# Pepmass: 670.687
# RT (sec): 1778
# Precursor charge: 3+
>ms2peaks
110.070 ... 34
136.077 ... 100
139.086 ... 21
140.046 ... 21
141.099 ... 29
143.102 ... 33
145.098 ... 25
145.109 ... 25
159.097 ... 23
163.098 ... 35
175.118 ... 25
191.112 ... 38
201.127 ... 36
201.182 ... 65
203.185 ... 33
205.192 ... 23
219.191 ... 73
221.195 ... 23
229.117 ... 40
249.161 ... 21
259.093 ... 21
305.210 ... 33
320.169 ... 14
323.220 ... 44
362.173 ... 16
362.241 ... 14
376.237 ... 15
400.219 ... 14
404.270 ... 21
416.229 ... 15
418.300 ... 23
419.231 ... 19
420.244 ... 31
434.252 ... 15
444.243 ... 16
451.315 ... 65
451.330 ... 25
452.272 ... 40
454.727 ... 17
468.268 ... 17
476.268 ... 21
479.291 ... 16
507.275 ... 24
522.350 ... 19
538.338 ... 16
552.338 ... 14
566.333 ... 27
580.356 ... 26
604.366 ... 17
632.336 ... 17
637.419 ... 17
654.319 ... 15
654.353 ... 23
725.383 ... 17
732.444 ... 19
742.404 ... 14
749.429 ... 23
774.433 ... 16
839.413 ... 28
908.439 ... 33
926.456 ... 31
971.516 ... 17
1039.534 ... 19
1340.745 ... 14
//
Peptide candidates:
- [iTRAQ8plex]-FSDANSLYELDK[iTRAQ8plex] | secure, 99%
Chemical formula: C76[13C]14H140N20[15N]2O29 | Matched intensity: 26% | Cleavages seen: 8 of 11 | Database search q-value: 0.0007 | Taxon: Arachis hypogaea
Interpreted peaks: 451.315 = y1, 566.333 = y2, 971.516 = y5, 452.272 = b1, 654.353 = b3, 725.383 = b4, 839.413 = b5, 926.456 = b6, 1039.534 = b7, 908.439 = b6-H2O, 136.077 = Y immonium, 305.210 = whole tag

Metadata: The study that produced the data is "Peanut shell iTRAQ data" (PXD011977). Sample origin: Arachis hypogaea. Conditions of this sample: run type: fraction series; material: shell; extract: high-pH reversed-phase peptide fraction; itraq channels: mixed treatment conditions. Enzyme: trypsin. Spectrometer: TripleTOF 5600.